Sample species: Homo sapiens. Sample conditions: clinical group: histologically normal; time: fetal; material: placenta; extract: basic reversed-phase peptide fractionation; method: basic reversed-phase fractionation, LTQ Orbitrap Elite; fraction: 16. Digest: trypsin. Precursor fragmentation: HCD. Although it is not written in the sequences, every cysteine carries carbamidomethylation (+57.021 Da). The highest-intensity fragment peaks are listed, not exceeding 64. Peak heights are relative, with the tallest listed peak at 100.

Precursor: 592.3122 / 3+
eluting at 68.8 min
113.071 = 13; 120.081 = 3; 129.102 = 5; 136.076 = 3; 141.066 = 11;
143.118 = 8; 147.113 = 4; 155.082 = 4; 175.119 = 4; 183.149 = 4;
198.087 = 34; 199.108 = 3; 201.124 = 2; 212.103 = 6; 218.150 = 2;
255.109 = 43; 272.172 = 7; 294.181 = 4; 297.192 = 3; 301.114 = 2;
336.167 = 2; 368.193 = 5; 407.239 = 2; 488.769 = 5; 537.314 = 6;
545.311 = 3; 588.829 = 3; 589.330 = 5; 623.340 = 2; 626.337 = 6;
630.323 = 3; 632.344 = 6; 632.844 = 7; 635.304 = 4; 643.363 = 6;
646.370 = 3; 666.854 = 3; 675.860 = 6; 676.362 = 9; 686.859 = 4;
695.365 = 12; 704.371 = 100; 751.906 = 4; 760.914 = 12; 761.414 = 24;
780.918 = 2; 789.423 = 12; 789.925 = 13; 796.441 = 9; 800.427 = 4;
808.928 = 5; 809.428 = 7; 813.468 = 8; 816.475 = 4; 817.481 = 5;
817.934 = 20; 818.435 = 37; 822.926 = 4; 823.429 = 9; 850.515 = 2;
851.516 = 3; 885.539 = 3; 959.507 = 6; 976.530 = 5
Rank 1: (carb)-PGGLGSSSLYGLGASRPR
Match probability: 0.99
Other contenders: none in contention
Modifications: carbamylation on the N-terminus
Chemical formula: C75H123N25O25
Calculated monoisotopic mass: 1773.9122 Da
Mass error: +1.4 ppm
Explained intensity: 77%
Protein: Keratin, type II cytoskeletal 7 (KRT7, P08729)
Location: 31-48
Organism: Homo sapiens
Neutral mass: 1773.915 Da
Residues whose order the peaks leave open: G11-L12, G13-R16
Assignments:
  113.07 a1
  136.08 immonium Y
  141.07 b1
  175.12 y1
  198.09 b2
  201.12 int. SL
  255.11 b3
  272.17 y2
  368.19 b4
  407.24 y8++
  488.77 y9++
  545.31 y10++
  588.83 y11++
  623.34 y12-H2O++
  626.34 y6-NH3
  632.34 y12++
  632.84 y12++ iso1
  643.36 y6
  666.85 y13-H2O++
  675.86 y13++
  676.36 y13++ iso1
  695.37 y14-H2O++
  704.37 y14++
  751.91 y15-H2O++
  760.91 y15++
  780.92 y16-NH3++
  789.42 y16++
  789.93 y16++ iso1
  796.44 y8-NH3
  808.93 y17-H2O++
  809.43 y17-NH3++
  813.47 y8
  817.93 y17++
  818.44 y17++ iso1
  959.51 y9-NH3
  976.53 y9